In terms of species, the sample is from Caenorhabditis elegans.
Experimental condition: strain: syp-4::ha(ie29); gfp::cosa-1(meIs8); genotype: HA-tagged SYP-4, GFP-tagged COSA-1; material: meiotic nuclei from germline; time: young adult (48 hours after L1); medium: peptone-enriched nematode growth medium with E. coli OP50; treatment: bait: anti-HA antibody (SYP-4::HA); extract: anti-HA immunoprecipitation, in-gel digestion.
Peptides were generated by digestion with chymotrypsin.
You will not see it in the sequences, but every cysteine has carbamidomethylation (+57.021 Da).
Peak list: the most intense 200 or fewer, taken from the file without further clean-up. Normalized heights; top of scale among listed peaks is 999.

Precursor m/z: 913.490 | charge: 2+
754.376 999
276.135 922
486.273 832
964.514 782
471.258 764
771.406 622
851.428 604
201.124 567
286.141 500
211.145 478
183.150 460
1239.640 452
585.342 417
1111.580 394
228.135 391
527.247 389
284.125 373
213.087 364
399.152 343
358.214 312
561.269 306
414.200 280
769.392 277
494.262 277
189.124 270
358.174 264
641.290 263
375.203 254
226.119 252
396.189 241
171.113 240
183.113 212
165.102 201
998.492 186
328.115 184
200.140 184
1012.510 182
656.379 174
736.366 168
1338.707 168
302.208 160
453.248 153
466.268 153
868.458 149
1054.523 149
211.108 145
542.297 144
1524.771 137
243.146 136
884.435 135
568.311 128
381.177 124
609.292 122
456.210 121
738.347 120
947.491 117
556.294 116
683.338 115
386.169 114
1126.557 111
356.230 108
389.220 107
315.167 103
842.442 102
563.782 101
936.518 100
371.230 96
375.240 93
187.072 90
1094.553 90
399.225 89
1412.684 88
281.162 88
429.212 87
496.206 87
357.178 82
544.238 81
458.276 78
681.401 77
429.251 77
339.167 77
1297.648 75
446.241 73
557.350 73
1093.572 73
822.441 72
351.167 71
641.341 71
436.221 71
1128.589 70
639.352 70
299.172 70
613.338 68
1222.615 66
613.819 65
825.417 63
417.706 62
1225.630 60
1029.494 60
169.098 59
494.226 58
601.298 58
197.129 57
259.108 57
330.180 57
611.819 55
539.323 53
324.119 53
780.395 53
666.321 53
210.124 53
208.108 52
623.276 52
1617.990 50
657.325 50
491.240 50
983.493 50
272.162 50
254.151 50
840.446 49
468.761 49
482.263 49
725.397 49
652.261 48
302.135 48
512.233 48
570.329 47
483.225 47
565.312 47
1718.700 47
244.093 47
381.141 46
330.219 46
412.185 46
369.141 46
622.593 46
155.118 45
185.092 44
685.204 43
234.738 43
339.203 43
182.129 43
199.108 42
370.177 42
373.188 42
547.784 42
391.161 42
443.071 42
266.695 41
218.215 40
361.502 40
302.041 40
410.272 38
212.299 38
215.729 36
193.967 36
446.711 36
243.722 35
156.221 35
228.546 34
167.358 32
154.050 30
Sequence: INKDPDAPIFQVADIGL
Conf.: 99%
Mods: none | Formula: C83H132N20O26 | Matched intensity: 50% | Bonds covered: 13 of 16 | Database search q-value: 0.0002 | Protein: Probable electron transfer flavoprotein subunit alpha, mitochondrial (F27D4.1, Q93615) | Residues: 300-316 | Protein's organism: Caenorhabditis elegans | Neutral mass: 1824.965 Da | Cleavage: one end was not made by the enzyme | Residues the ladder does not order: I1-N2, A13-D14, G16-L17
Ion assignments: b7 at 754.376; internal PIFQ at 486.273; b9 at 964.514; b4 at 471.258; b8 at 851.428; internal VAD at 286.141; b11 at 1239.640; internal PIFQV at 585.342; b10 at 1111.580; b2 at 228.135; internal PDA at 284.125; internal DPDA at 399.152; internal PIF at 358.214; internal QVAD at 414.200; internal PDAPI at 494.262; y2 at 189.124; internal NKD at 358.174; internal FQV at 375.203; y2-H2O at 171.113; internal DPD at 328.115; a2 at 200.140; internal PIFQVA at 656.379; b7-H2O at 736.366; b12 at 1338.707; y3 at 302.208; b4-H2O at 453.248; b2-NH3 at 211.108; b14 at 1524.771; b5 at 568.311; internal PDAP at 381.177; internal KDPD at 456.210; b9-NH3 at 947.491; b10++ at 556.294; b6 at 683.338; b3 at 356.230; internal IFQ at 389.220; a9 at 936.518; b10-NH3 at 1094.553; y4-H2O at 399.225; internal ADIG at 357.178; internal APIF at 429.251; internal FQVA at 446.241; b10-H2O at 1093.572; internal QVA at 299.172; b11-NH3 at 1222.615; b8-NH3++ at 417.706; b2-H2O at 210.124; b3-NH3 at 339.203; b10-NH3++ at 547.784